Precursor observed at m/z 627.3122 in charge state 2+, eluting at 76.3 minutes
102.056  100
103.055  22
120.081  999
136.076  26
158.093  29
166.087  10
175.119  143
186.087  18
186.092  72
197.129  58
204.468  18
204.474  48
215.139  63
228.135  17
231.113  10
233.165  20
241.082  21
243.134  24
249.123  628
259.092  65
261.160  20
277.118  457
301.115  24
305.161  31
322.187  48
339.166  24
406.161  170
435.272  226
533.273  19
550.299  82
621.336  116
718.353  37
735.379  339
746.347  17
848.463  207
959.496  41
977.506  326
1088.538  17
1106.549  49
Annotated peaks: 175.12 [y1+ +R], 322.19 [y2+ +F], 435.27 [y3+ +L], 550.30 [y4+ +D], 621.34 [y5+ +A], 735.38 [y6+ +N], 848.46 [y7+ +I], 977.51 [y8+ +E], 1106.55 [y9+ +E], 277.12 [b2+ +FE], 406.16 [b3+ +E], 158.09 [y1-NH3+], 305.16 [y2-NH3+], 533.27 [y4-NH3+], 718.35 [y6-NH3+], 959.50 [y8-H2O+], 1088.54 [y9-H2O+], 249.12 [a2+], 186.09 [int. NA], 215.14 [int. EI-CO], 228.14 [int. IN], 233.17 [int. LF-CO], 241.08 [int. EE-H2O], 243.13 [int. EI], 259.09 [int. EE], 261.16 [int. LF], 301.12 [int. NAD], 102.06 [immonium E], 120.08 [immonium F]
Putative IDs:
- FEEINADLFR - 0.99
Modified residues: none | Molecular formula: C57H84N14O18 | Error: +0.8 ppm | Cleavages seen: 9 of 9 | Precursor neutral mass: 1252.610 Da

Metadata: Proteins were subjected to digestion with trypsin. Spectra were acquired on Q Exactive.